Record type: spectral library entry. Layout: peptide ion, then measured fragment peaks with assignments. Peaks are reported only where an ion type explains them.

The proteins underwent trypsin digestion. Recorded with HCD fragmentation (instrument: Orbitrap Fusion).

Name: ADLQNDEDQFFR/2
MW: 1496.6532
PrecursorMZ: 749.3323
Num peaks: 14
158.092 277 y1-NH3
175.119 420 y1
187.072 239 b2
322.188 251 y2
469.256 339 y3
597.316 285 y4
712.341 344 y5
841.386 444 y6
956.410 383 y7
1070.453 988 y8
1071.454 999 y8 isotope
1181.482 311 y9-NH3
1198.510 300 y9
1199.522 368 y9 isotope
Confidence: 99%